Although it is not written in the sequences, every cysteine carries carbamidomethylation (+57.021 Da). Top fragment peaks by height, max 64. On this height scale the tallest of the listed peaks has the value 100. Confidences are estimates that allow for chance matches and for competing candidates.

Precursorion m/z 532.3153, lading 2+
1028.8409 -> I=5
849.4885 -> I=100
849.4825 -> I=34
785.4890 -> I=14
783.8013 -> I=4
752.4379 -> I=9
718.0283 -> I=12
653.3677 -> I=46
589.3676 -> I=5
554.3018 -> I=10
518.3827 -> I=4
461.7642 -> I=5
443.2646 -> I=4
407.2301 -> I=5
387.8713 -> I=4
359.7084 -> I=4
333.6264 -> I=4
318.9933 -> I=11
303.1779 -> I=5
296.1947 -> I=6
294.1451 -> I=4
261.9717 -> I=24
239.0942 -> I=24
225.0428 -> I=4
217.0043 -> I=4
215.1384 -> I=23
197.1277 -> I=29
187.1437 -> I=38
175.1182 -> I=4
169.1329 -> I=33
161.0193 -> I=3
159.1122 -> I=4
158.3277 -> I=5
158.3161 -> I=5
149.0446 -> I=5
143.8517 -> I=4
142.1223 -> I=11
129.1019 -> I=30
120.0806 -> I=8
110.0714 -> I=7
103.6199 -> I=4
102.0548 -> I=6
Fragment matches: 120.0806 imm. F, 129.1019 y1-H2O, 187.1437 a2, 197.1277 b2-H2O, 215.1384 b2, 294.1451 y2, 296.1947 internal PVV, 407.2301 y3, 443.2646 internal PVVF, 554.3018 y4, 589.3676 y5-CH4SO, 653.3677 y5, 752.4379 y6, 785.4890 y7-CH4SO, 849.4885 y7
Proposed sequence: ITPVVFIM(ox)K, secure, 99%
PTMs: oxidation on M8
Chemical formula: C51H86N10O12S
Calculated monoisotopic mass: 1062.6147 Da
Matched intensity: 58%
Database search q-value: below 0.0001
Protein: Dihydrolipoyllysine-residue acetyltransferase component of pyruvate dehydrogenase complex (aceF, P06959)
Observed mass: 1062.616 Da
Residues whose order the peaks leave open: I1-T2, M8-K9

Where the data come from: In terms of species, the sample is from Escherichia coli. Conditions of this sample: strain: chi1488 (minicell-producing); material: minicells (cell poles); extract: anti-GFP pull-down of MS2-GFP-bound RNA, on-bead tryptic digest. Peptides were generated by digestion with trypsin. Measured on Q Exactive Plus. Peaks come from MaxQuant's processed lists, in which most multiply charged fragments are given as 1+.